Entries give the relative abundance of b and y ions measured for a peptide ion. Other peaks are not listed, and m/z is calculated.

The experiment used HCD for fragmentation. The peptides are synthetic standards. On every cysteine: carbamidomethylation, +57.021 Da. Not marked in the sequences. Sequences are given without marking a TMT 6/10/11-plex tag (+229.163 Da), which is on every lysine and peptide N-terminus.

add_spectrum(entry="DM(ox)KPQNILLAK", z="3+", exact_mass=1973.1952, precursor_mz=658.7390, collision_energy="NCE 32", masses=np.array([673.481, 560.397, 447.313, 651.368, 594.826, 707.910, 376.276, 345.197, 425.249, 1125.719, 764.452, 786.565, 537.805, 900.608, 741.992, 815.510, 799.971, 473.775, 492.233, 849.490, 1598.934, 1028.667, 1188.645, 1301.729]), heights=np.array([100, 95, 80, 65, 52, 49, 42, 32, 23, 21, 20, 18, 15, 14, 13, 10, 8, 4, 4, 4, 3, 2, 1, 1]), label=["y4", "y3", "y2", "b7++", "b6++", "b8++", "y1", "b1", "b3++", "y8", "b9++", "y5", "b5++", "y6", "y9++", "y10++", "b10++", "b4++", "b2", "b3", "b10", "y7", "b6", "b7"])

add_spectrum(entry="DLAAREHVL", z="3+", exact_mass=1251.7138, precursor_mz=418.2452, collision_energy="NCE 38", masses=np.array([511.783, 443.253, 378.732, 345.197, 458.281, 529.318, 132.102, 600.355, 885.499, 231.170, 561.317, 795.447, 327.190, 724.410, 756.457]), heights=np.array([100, 72, 49, 29, 21, 15, 10, 10, 7, 6, 4, 3, 1, 1, 1]), label=["b7++", "b6++", "b5++", "b1", "b2", "b3", "y1", "b4", "b6", "y2", "b8++", "y7", "y5++", "y6", "b5"])

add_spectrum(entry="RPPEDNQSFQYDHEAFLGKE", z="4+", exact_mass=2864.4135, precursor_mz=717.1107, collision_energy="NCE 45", masses=np.array([412.727, 577.294, 562.340, 533.778, 386.271, 714.857, 675.424, 650.828, 853.902, 469.748, 824.446, 505.318, 355.213, 822.492, 893.529, 615.290, 637.833, 938.489, 1022.572, 709.419, 796.389, 1153.580, 290.692, 600.632, 1066.548, 1300.648, 148.060, 193.639, 242.166, 483.324, 643.318, 658.304, 783.393, 1274.658]), heights=np.array([100, 54, 53, 39, 34, 30, 26, 24, 23, 22, 15, 13, 12, 12, 12, 5, 4, 4, 4, 3, 3, 3, 2, 2, 2, 2, 1, 1, 1, 1, 1, 1, 1, 1]), label=["b5++", "b8++", "y3", "b7++", "b1", "b10++", "y4", "b9++", "b12++", "b6++", "b5", "y2", "b4++", "y5", "y6", "b13+++", "y9++", "b6", "y7", "b4", "b11++", "b8", "b3++", "y13+++", "b7", "b9", "y1", "b1++", "b2++", "b2", "y14+++", "b14+++", "y11++", "y9"])

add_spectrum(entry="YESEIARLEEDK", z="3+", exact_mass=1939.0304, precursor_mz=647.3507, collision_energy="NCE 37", masses=np.array([376.276, 738.351, 782.888, 620.345, 601.851, 749.388, 851.435, 709.888, 862.472, 491.303, 539.790, 522.276, 774.409, 660.854, 393.234, 725.375, 922.472, 609.308, 545.309, 666.372, 509.790, 596.332]), heights=np.array([100, 97, 91, 49, 46, 45, 44, 43, 43, 37, 34, 29, 29, 24, 23, 20, 20, 16, 9, 9, 4, 3]), label=["y1", "b4", "b11++", "y3", "y8++", "y4", "b5", "y10++", "y5", "y2", "b7++", "b2", "y11++", "b9++", "b1", "b10++", "b6", "b3", "y7++", "y9++", "y6++", "b8++"])

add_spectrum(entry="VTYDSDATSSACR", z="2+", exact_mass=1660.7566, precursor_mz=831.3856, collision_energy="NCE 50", masses=np.array([175.119, 329.239, 910.436, 430.286, 708.377, 752.336, 593.350, 335.150, 493.219, 406.187, 795.409, 580.251, 981.473]), heights=np.array([100, 83, 66, 56, 51, 31, 23, 18, 14, 13, 11, 7, 4]), label=["y1", "b1", "b6", "b2", "b4", "y7", "b3", "y2", "y4", "y3", "b5", "y5", "b7"])

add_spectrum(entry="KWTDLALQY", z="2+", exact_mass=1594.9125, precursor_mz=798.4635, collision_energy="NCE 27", masses=np.array([707.927, 643.897, 587.355, 495.295, 1286.787, 551.837, 1173.703, 310.140, 989.582, 1102.666, 423.224, 773.507, 874.555]), heights=np.array([100, 68, 54, 27, 15, 14, 13, 8, 5, 4, 2, 1, 1]), label=["b8++", "b7++", "b6++", "b4++", "b7", "b5++", "b6", "y2", "b4", "b5", "y3", "b2", "b3"])

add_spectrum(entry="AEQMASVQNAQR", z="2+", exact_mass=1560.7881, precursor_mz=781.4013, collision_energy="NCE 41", masses=np.array([175.119, 558.308, 760.386, 847.418, 689.349, 430.250, 301.207, 873.454, 802.417, 1004.494, 374.215, 1132.553, 1261.595, 715.385, 946.487, 1074.545, 616.316, 488.258, 303.178]), heights=np.array([100, 54, 49, 46, 40, 35, 34, 17, 16, 16, 13, 13, 12, 11, 10, 10, 9, 8, 7]), label=["y1", "b3", "b5", "b6", "b4", "b2", "b1", "y8", "y7", "y9", "y3", "y10", "y11", "y6", "b7", "b8", "y5", "y4", "y2"])